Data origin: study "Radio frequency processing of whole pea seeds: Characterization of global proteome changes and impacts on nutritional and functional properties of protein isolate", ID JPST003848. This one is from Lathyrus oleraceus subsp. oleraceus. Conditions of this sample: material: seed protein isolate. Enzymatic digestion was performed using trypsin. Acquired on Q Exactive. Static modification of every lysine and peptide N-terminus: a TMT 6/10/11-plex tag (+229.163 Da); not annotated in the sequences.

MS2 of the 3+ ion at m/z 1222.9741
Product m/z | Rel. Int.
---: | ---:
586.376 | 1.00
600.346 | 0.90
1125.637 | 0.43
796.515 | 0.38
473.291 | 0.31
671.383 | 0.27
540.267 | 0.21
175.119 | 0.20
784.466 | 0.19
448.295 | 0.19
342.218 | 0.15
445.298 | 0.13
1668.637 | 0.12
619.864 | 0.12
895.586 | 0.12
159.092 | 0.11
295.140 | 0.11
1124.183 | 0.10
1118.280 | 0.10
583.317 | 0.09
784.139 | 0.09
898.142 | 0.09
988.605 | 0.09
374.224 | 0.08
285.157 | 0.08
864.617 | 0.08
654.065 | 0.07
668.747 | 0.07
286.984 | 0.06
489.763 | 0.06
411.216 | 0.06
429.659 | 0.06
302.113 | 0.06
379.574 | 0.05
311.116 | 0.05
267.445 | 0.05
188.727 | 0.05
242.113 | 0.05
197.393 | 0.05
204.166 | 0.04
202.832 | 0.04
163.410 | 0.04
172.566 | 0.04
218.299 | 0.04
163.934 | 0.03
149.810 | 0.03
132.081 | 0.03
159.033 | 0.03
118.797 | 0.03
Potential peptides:
- GSVLPIVDDIMAVDWVADDVNGADSVLAPGSAIR	very likely, 90%
Formula: C158[13C]4H261N40[15N]O53S; Calculated mass: 3665.8814 Da; Precursor mass error: +5.2 ppm; Matched intensity: 66%; Backbone bonds with an ion: 10 of 33; From protein: Stress-response A/B barrel domain-containing protein (KIW84_040625, A0A9D4X7K7); Position in protein: 128-161; Organism: Pisum sativum; Measured neutral mass: 3665.900 Da
Labelled peaks: 159.092 -> immonium W; 175.119 -> y1; 242.113 -> internal PGS; 302.113 -> internal DW; 374.224 -> b2; 445.298 -> a3; 473.291 -> b3; 540.267 -> internal PIVDD; 583.317 -> y6-NH3; 586.376 -> b4; 600.346 -> y6; 671.383 -> y7; 784.466 -> y8; 796.515 -> b6; 895.586 -> b7; 1125.637 -> b9